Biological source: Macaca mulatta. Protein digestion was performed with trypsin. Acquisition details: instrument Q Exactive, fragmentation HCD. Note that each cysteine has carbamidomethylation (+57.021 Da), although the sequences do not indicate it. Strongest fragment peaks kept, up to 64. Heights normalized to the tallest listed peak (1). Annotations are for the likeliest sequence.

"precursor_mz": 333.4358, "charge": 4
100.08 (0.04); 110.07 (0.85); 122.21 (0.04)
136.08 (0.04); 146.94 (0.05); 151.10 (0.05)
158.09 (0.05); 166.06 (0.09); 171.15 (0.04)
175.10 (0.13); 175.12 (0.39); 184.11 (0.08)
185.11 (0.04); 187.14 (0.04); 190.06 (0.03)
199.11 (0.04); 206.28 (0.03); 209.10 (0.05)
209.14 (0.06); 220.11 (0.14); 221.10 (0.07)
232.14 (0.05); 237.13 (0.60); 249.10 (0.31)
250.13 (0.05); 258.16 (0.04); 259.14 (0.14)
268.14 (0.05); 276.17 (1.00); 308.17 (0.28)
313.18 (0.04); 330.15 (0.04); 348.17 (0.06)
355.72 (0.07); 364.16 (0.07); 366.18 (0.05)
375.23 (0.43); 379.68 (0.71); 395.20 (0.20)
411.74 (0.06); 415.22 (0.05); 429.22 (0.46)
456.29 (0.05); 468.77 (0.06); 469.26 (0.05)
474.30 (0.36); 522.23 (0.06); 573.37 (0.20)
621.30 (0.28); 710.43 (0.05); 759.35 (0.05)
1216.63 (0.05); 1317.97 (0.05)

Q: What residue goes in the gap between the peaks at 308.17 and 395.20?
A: Observed 87.03, residue mass 87.03, matched to serine (S).

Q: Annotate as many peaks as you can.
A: 175.12 (y1+), 276.17 (y2+), 375.23 (y3+), 474.30 (y4+), 573.37 (y5+), 710.43 (y6+), 355.72 (y6++), 468.77 (y8++), 237.13 (b2+), 308.17 (b3+), 395.20 (b4+), 621.30 (b6+), 379.68 (b7++), 429.22 (b8++), 158.09 (y1-NH3+), 258.16 (y2-H2O+), 259.14 (y2-NH3+), 456.29 (y4-H2O+), 209.14 (a2+), 209.10 (internal HA), 364.16 (internal PEH), 110.07 (immonium H)

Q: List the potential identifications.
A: VHASPEHVVVTR (99%)

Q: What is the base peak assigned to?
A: m/z 276.17 is assigned as y2+, that is, the last 2 residues (TR), charge 1+.

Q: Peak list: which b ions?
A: b2, b3, b4, b6, b7 and b8.

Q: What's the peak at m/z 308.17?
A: m/z 308.17: b3+, the first 3 residues (VHA), charge 1+.

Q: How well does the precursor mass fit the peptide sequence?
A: From the calculated m/z, 333.4361, an error of -0.9 ppm follows.